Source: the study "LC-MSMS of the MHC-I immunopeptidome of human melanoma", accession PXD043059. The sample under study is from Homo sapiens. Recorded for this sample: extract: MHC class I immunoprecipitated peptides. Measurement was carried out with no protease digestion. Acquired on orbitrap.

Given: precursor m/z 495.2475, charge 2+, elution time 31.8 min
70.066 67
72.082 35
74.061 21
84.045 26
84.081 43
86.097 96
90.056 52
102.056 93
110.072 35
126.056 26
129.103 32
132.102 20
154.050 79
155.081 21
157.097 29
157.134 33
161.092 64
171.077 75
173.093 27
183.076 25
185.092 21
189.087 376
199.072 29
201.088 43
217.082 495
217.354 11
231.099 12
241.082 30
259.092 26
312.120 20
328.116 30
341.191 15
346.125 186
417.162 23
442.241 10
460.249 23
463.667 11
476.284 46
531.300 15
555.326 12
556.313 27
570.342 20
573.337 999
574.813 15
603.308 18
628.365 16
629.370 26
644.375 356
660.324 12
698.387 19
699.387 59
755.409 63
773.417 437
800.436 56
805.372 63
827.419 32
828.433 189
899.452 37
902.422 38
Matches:
#1 SEEAPSRTI (confident, 99%)
Modified residues: none; Elemental formula: C40H68N12O17; Calculated mass: 988.4825 Da; Matched intensity: 76%; Bond coverage: 5 of 8; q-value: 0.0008; Measured neutral mass: 988.480 Da
Assigned peaks:
m/z 70.066: P immonium
m/z 74.061: T immonium
m/z 84.045: E-H2O immonium
m/z 86.097: L/I immonium
m/z 102.056: E immonium
m/z 132.102: y1
m/z 157.097: int(PS-CO)
m/z 173.093: int(EA-CO)
m/z 183.076: int(EA-H2O)
m/z 185.092: int(PS)
m/z 189.087: a2
m/z 199.072: b2-H2O
m/z 201.088: int(EA)
m/z 217.082: b2
m/z 231.099: int(EE-CO)
m/z 241.082: int(EE-H2O)
m/z 259.092: int(EE)
m/z 328.116: b3-H2O
m/z 341.191: int(PSR)
m/z 346.125: b3
m/z 417.162: b4
m/z 442.241: int(PSRT)
m/z 476.284: y4
m/z 555.326: y5-H2O
m/z 556.313: y5-NH3
m/z 573.337: y5
m/z 644.375: y6
m/z 755.409: y7-H2O
m/z 773.417: y7